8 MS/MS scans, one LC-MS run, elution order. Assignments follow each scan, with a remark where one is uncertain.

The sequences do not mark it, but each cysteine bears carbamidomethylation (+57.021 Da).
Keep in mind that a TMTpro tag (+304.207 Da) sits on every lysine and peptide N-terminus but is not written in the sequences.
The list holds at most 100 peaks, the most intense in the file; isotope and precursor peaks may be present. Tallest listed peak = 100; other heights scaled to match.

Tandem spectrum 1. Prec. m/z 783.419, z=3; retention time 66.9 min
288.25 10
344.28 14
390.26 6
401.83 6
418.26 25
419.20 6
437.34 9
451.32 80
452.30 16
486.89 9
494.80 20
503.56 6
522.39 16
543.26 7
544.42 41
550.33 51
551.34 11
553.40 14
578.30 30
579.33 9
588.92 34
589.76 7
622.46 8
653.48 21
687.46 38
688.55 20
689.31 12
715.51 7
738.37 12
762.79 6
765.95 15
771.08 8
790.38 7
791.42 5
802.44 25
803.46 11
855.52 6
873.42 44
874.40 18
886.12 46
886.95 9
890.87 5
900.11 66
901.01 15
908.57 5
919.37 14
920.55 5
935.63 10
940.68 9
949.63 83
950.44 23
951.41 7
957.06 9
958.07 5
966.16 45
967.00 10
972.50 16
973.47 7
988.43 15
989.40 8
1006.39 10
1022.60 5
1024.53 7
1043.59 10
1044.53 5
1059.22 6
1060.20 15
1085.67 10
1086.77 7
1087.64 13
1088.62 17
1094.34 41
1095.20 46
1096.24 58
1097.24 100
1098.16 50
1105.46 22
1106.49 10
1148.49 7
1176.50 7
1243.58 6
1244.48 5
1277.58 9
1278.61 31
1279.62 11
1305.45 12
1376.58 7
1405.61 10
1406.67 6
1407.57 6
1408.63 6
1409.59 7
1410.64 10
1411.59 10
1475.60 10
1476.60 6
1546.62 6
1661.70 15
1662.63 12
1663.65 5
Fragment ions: 451.32: y1, 550.33: y2, 687.46: y3, 344.28: y3²⁺, 802.44: y4, 401.83: y4²⁺, 873.42: y5, 437.34: y5²⁺, 972.50: y6, 486.89: y6²⁺, 1043.59: y7, 522.39: y7²⁺, 1243.58: y9, 622.46: y9²⁺, 715.51: y11²⁺, 886.12: y14²⁺, 966.16: y15²⁺, 418.26: b1, 578.30: b2, 790.38: b4, 919.37: b5, 1006.39: b6, 1105.46: b7, 553.40: b7²⁺, 1176.50: b8, 588.92: b8²⁺, 653.48: b9²⁺, 1376.58: b10, 1475.60: b11, 738.37: b11²⁺, 1546.62: b12, 1661.70: b13, 900.11: b14²⁺, 949.63: b15²⁺, 855.52: y5-H2O, 771.08: y12-H2O²⁺, 957.06: y15-H2O²⁺, 988.43: b6-H2O, 890.87: b14-H2O²⁺, 940.68: b15-H2O²⁺, 390.26: a1, 419.20: b1 M+1, 452.30: y1 M+1, 551.34: y2 M+1, 579.33: b2 M+1, 688.55: y3 M+1, 803.46: y4 M+1, 874.40: y5 M+1, 920.55: b5 M+1, 973.47: y6 M+1, 989.40: b6-H2O M+1, 1044.53: y7 M+1, 1106.49: b7 M+1, 1244.48: y9 M+1, 1476.60: b11 M+1, 1662.63: b13 M+1
Hits:
1. ICPDESVAEAVAN[Deamidated]HVK	0.99
Modified residues: deamidation on N13
Elemental formula: C89[13C]14H168N22[15N]4O33S

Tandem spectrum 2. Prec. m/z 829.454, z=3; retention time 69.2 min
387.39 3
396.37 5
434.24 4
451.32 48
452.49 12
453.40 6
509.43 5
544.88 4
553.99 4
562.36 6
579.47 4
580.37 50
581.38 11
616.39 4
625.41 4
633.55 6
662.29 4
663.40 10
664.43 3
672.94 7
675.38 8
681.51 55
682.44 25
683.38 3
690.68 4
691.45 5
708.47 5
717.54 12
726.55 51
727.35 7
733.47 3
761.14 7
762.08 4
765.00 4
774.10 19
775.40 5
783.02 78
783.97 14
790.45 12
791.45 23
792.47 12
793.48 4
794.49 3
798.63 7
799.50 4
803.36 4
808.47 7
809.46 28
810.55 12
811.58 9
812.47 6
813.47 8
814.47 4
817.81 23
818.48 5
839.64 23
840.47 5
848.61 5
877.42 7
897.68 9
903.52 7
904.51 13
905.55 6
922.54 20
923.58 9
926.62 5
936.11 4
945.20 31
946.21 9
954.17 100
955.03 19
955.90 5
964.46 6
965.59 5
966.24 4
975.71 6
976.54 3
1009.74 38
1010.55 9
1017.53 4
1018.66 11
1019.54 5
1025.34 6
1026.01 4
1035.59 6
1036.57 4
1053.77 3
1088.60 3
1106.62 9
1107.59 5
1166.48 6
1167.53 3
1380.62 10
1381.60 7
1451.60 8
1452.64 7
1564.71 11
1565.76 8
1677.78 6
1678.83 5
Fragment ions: 451.32: y1, 580.37: y2, 681.51: y3, 809.46: y4, 922.54: y5, 1035.59: y6, 1106.62: y7, 434.24: b1, 675.38: b3, 790.45: b4, 877.42: b5, 964.46: b6, 1166.48: b8, 1380.62: b10, 726.55: b11²⁺, 1564.71: b12, 783.02: b12²⁺, 839.64: b13²⁺, 903.52: b14²⁺, 954.17: b15²⁺, 663.40: y3-H2O, 791.45: y4-H2O, 904.51: y5-H2O, 897.68: y14-H2O²⁺, 717.54: b11-H2O²⁺, 774.10: b12-H2O²⁺, 945.20: b15-H2O²⁺, 1009.74: b16-H2O²⁺, 1018.66: b16²⁺ or y6-NH3, 452.49: y1 M+1, 581.38: y2 M+1, 682.44: y3 M+1, 810.55: y4 M+1, 923.58: y5 M+1, 965.59: b6 M+1, 1036.57: y6 M+1, 1107.59: y7 M+1, 1167.53: b8 M+1, 1381.60: b10 M+1, 1565.76: b12 M+1
Hits:
1. EQLDSSN[Deamidated]STIAILQTEK	0.95
Modified residues: deamidation on N7
Elemental formula: C94[13C]14H182N22[15N]4O39

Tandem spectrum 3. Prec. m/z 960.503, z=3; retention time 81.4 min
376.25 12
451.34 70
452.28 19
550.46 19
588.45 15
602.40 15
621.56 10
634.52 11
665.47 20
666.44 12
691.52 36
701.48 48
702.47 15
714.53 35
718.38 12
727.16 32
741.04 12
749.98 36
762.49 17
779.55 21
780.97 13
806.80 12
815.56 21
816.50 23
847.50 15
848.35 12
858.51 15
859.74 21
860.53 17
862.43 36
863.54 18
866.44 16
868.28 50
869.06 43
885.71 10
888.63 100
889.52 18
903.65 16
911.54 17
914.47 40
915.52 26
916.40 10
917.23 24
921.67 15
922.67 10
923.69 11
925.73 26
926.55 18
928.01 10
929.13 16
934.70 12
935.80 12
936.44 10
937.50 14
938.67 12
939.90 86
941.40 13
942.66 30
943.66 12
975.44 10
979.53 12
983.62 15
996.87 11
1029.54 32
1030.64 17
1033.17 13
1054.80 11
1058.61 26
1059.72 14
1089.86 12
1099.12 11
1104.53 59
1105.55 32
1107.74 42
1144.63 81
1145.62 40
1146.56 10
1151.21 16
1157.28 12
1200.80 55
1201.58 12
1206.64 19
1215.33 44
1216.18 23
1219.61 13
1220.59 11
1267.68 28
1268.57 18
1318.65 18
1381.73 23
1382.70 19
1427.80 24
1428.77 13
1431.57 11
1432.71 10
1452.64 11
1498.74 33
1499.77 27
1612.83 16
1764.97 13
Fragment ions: 451.34: y1, 550.46: y2, 665.47: y3, 1104.53: y7, 1267.68: y8, 634.52: y8²⁺, 1381.73: y9, 691.52: y9²⁺, 1452.64: y10, 727.16: y10²⁺, 868.28: y13²⁺, 983.62: y15²⁺, 1033.17: y16²⁺, 588.45: b3, 701.48: b4, 815.56: b5, 914.47: b6, 1029.54: b7, 1144.63: b8, 1427.80: b11, 714.53: b11²⁺, 1498.74: b12, 749.98: b12²⁺, 1612.83: b13, 806.80: b13²⁺, 888.63: b14²⁺, 1107.74: b18²⁺, 1215.33: b20²⁺, 741.04: b12-H2O²⁺, 936.44: b15-H2O²⁺, 1099.12: b18-H2O²⁺, 376.25: a1, 762.49: y4 or y11²⁺, 452.28: y1 M+1, 702.47: b4 M+1, 915.52: b6 M+1, 1030.64: b7 M+1, 1105.55: y7 M+1, 1145.62: b8 M+1, 1268.57: y8 M+1, 1382.70: y9 M+1, 1428.77: b11 M+1, 1499.77: b12 M+1
Hits:
1. VIAINVDDPDAANYNDIN[Ammonia-loss]DVK	0.55
2. VIAINVDDPDAANYN[Ammonia-loss]DINDVK	0.15
The site of the modification is ambiguous.

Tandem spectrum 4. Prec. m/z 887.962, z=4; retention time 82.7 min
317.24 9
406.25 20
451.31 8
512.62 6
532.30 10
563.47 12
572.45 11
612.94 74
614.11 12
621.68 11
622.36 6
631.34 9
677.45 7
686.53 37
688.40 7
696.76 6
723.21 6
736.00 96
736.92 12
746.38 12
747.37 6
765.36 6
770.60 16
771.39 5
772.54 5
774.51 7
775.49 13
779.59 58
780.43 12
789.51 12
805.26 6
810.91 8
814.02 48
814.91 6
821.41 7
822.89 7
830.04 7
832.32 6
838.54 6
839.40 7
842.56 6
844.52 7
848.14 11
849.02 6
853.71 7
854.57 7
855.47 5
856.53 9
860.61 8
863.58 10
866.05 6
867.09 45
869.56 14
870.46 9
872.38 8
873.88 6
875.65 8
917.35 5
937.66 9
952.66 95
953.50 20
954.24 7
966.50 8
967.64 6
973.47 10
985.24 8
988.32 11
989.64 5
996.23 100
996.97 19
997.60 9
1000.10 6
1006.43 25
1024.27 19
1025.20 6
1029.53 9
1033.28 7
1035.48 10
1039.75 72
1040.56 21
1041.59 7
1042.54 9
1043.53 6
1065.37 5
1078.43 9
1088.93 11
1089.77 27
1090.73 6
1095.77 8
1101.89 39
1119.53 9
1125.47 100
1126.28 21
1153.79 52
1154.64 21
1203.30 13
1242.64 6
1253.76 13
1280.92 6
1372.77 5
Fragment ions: 317.24: y3, 532.30: y5, 746.38: y7, 875.65: y8, 988.32: y9, 853.71: y16²⁺, 952.66: y18²⁺, 996.23: y19²⁺, 1039.75: y20²⁺, 1088.93: y21²⁺, 1153.79: y22²⁺, 1203.30: y23²⁺, 1253.76: y24²⁺, 406.25: b1, 688.40: b4, 1042.54: b8, 1242.64: b10, 686.53: b11²⁺, 736.00: b12²⁺, 779.59: b13²⁺, 1024.27: b18²⁺, 856.53: a6, 631.34: y6 or b3, 747.37: y7 M+1, 1043.53: b8 M+1
Hits:
1. TPQGPVSATVEVSSPTGFAQSQVLEDVSQAAR as its M+1 isotope	0.98
Modified residues: only the fixed ones
Elemental formula: C146[13C]7H248N40[15N]2O54

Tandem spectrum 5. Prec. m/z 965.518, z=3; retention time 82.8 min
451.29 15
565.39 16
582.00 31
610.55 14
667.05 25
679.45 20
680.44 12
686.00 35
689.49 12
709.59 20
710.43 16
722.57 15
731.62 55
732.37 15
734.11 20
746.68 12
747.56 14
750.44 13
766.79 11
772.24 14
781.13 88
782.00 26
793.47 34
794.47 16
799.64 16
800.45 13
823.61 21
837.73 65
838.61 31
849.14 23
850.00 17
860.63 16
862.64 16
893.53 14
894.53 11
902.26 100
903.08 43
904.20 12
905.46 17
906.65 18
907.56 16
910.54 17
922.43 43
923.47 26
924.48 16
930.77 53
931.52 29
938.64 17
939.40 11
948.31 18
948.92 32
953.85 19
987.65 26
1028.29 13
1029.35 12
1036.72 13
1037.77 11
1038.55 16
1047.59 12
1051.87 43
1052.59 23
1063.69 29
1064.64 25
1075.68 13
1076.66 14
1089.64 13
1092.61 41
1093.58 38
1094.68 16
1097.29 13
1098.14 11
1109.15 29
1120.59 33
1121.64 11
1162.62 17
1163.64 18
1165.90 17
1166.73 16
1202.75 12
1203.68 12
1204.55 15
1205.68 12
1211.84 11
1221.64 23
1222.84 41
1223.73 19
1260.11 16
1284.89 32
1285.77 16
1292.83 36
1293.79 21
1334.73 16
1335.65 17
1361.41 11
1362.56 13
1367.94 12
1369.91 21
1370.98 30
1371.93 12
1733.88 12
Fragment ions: 451.29: y1, 565.39: y2, 679.45: y3, 793.47: y4, 922.43: y5, 1092.61: y7, 1221.64: y8, 1334.73: y9, 1036.72: y16²⁺, 823.61: b4, 910.54: b5, 1047.59: b6, 1162.62: b7, 582.00: b7²⁺, 610.55: b8²⁺, 667.05: b9²⁺, 731.62: b10²⁺, 781.13: b11²⁺, 837.73: b12²⁺, 902.26: b13²⁺, 930.77: b14²⁺, 1051.87: b16²⁺, 1222.84: b19²⁺, 905.46: y5-NH3, 1203.68: y8-H2O, 722.57: b10-H2O²⁺, 1165.90: b18²⁺ or y18-H2O²⁺, 794.47: y4 M+1, 923.47: y5 M+1
Hits:
1. ELYLSHN[Deamidated]GIEVIEGLENNNK	0.98
Modified residues: deamidation on N7
Elemental formula: C115[13C]14H206N28[15N]4O42

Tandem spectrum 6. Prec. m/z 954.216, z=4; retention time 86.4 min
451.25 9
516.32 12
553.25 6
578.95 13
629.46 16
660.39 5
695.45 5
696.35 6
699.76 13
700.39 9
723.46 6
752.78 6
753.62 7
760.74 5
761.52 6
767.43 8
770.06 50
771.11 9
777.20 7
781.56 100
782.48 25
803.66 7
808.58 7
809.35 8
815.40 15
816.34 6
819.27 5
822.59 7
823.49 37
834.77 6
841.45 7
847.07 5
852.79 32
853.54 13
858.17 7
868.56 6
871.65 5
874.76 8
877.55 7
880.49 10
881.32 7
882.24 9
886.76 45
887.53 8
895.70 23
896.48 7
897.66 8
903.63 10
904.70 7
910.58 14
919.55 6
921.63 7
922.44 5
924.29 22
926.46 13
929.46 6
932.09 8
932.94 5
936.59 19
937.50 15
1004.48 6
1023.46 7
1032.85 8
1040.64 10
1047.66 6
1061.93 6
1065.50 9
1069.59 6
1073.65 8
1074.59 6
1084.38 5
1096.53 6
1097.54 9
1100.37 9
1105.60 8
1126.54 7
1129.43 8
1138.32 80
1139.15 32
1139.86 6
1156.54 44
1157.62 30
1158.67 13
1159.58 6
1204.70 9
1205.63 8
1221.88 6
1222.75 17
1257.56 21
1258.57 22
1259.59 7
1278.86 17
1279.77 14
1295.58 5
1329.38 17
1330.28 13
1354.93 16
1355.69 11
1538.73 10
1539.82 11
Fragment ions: 516.32: y5, 815.40: y7, 1156.54: y10, 578.95: y10²⁺, 1257.56: y11, 1538.73: y14, 770.06: y14²⁺, 1126.54: y21²⁺, 699.76: b9²⁺, 781.56: b10²⁺, 895.70: b12²⁺, 1073.65: b16²⁺, 1138.32: b17²⁺, 1278.86: b20²⁺, 1329.38: b21²⁺, 926.46: y8-H2O, 629.46: y6 or y11²⁺, 816.34: y7 M+1, 1157.62: y10 M+1, 1539.82: y14 M+1
Hits:
1. RSDSYQEDIYPMTPGTEPALTPDEWLGGINR as its M+1 isotope	0.90
Modified residues: only the fixed ones
Elemental formula: C161[13C]7H255N41[15N]2O56S

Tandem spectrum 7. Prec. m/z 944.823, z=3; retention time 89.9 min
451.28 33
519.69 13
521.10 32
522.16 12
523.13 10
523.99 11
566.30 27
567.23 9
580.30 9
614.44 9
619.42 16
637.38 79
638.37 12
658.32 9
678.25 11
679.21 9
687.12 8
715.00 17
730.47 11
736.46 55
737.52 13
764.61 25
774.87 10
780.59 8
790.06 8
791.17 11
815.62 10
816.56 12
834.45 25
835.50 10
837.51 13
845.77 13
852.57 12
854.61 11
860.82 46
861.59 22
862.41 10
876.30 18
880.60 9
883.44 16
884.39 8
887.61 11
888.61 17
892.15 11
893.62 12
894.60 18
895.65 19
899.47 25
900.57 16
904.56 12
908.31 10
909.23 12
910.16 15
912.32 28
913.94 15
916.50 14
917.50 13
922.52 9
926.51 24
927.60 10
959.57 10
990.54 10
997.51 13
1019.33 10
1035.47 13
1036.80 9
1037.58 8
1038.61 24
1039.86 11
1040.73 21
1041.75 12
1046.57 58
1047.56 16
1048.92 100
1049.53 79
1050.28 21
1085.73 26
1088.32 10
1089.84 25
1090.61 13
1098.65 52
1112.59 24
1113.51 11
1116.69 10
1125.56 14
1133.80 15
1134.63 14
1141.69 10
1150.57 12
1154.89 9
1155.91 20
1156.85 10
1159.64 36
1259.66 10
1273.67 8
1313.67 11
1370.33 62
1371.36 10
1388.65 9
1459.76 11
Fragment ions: 451.28: y1, 566.30: y2, 637.38: y3, 736.46: y4, 883.44: y5, 997.51: y6, 1112.59: y7, 1259.66: y8, 780.59: y11²⁺, 837.51: y12²⁺, 678.25: b3, 834.45: b5, 1046.57: b7, 1159.64: b8, 1273.67: b9, 1388.65: b10, 1459.76: b11, 730.47: b11²⁺, 860.82: b13²⁺, 1048.92: b16²⁺, 1098.65: b17²⁺, 619.42: y3-H2O, 1141.69: b8-H2O, 567.23: y2 M+1, 638.37: y3 M+1, 737.52: y4 M+1, 835.50: b5 M+1, 884.39: y5 M+1, 1047.56: b7 M+1, 1113.51: y7 M+1
Hits:
1. EEN[Deamidated]GVLVLNDANFDNFVADK	0.95
Modified residues: deamidation on N3
Elemental formula: C113[13C]14H196N26[15N]4O42

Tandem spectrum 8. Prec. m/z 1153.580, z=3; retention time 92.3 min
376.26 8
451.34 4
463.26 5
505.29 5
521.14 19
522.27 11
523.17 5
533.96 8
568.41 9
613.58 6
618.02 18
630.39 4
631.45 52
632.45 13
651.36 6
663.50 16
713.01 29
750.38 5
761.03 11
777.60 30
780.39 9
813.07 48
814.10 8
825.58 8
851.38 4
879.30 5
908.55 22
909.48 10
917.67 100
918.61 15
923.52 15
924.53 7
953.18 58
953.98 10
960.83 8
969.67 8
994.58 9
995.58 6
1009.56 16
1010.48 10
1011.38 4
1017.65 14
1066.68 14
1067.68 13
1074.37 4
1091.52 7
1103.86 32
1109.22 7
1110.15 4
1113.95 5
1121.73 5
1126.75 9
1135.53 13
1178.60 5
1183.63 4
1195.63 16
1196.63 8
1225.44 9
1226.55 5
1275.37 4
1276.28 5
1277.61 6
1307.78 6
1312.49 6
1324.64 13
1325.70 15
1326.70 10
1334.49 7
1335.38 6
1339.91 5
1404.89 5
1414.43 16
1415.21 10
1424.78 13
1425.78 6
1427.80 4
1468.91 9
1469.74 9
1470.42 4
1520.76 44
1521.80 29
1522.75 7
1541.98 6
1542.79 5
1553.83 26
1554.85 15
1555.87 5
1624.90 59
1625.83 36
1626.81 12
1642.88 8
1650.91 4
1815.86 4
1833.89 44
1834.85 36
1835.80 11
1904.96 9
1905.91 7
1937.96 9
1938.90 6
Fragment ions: 651.36: y5, 780.39: y6, 851.38: y7, 908.55: y8, 1009.56: y9, 1195.63: y10, 1324.64: y11, 1520.76: y13, 761.03: y13²⁺, 1833.89: y16, 917.67: y16²⁺, 1904.96: y17, 953.18: y17²⁺, 1017.65: y18²⁺, 1414.43: y25²⁺, 1541.98: y28²⁺, 376.26: b1, 463.26: b2, 631.45: b4, 1066.68: b8, 533.96: b8²⁺, 1325.70: b10, 1424.78: b11, 1553.83: b12, 777.60: b12²⁺, 1624.90: b13, 813.07: b13²⁺, 1937.96: b16, 969.67: b16²⁺, 1225.44: b20²⁺, 1339.91: b23²⁺, 1468.91: b25²⁺, 1178.60: y10-NH3, 1815.86: y16-H2O, 1307.78: b10-H2O, 825.58: y14²⁺ or b6, 632.45: b4 M+1, 909.48: y8 M+1, 1010.48: y9 M+1, 1326.70: b10 M+1, 1425.78: b11 M+1, 1521.80: y13 M+1, 1554.85: b12 M+1, 1625.83: b13 M+1, 1834.85: y16 M+1, 1905.91: y17 M+1, 1938.90: b16 M+1
Hits:
1. ASPAPPQLCVVEAPSEPVEWTGAEESLFR as its M+1 isotope	0.99
Modified residues: only the fixed ones
Elemental formula: C148[13C]7H238N36[15N]2O49S

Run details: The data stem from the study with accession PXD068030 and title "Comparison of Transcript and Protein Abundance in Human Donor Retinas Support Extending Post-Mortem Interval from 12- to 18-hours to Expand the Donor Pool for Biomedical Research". Taxon: Homo sapiens. Proteins were subjected to digestion with trypsin. Instrument and fragmentation method: Orbitrap Eclipse, CID. Fragment masses are of low resolution, good to about 0.5 m/z.